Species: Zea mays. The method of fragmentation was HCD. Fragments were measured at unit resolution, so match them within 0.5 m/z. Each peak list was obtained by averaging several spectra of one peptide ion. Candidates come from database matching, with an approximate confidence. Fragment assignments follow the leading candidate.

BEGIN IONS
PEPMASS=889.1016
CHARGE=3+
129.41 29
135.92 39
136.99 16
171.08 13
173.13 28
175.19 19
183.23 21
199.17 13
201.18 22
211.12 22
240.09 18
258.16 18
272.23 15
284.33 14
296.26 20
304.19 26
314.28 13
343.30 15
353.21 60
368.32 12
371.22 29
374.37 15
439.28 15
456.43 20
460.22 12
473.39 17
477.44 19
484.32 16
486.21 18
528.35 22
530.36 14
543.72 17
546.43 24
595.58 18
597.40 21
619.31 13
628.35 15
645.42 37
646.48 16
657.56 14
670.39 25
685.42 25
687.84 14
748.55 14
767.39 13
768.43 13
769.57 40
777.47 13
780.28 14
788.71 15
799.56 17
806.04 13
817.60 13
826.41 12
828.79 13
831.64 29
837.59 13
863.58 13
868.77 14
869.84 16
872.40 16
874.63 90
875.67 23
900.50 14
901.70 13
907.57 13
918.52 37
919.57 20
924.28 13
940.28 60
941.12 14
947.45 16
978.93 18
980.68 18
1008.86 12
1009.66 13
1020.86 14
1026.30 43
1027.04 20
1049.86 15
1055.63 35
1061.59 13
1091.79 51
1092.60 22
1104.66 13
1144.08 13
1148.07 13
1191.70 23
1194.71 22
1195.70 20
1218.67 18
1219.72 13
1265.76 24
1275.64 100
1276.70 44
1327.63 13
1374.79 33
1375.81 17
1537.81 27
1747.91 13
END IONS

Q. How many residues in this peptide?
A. Residues: 24.

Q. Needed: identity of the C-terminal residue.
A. R, arginine.

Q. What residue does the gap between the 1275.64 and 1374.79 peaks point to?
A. That is a gap of 99.15, so it matches valine (V) (residue mass 99.07).

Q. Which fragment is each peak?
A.
- 175.19: y1 +R
- 546.43: y4 +WAN
- 645.42: y5 +V
- 1055.63: y9
- 1218.67: y10 +Y
- 1275.64: y11 +G
- 1374.79: y12 +V
- 687.84: y12^2
- 1537.81: y13 +Y
- 769.57: y13^2
- 940.28: y16^2 +MPI
- 1026.30: y18^2 +GD
- 1091.79: y19^2 +M
- 1148.07: y20^2 +I
- 1191.70: y21^2 +S
- 284.33: b3 +LGI
- 371.22: b4 +S
- 484.32: b5 +I
- 806.04: b15^2
- 272.23: y2-17
- 353.21: b4-18
- 597.40: b6-18
- 456.43: a5
- 343.30: y3-17 or a4
- 528.35: y4-18 or y9^2
- 874.63: y15^2 or b16^2
- 900.50: b9-18 or y8-18
- 918.52: y8 or b9
- 1747.91: y15 or b16
- 1219.72: y10 iso1
- 1375.81: y12 iso1

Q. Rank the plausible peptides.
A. LGISIMGDMPIYVGYHSADVWANR
Estimated probability: 0.99
Lower-ranked matches: nothing close

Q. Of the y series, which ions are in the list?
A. y1, y4, y5, y9, y10, y11, y12, y13, y16, y18, y19, y20 and y21.

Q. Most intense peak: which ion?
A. The peak at m/z 1275.64 is the ion y11, which here means the last 11 residues (GYHSADVWANR), charge 1+.

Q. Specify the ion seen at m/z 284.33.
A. For m/z 284.33, the assignment is b3: the first 3 residues (LGI), charge 1+.

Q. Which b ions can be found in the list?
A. b3, b4, b5 and b15.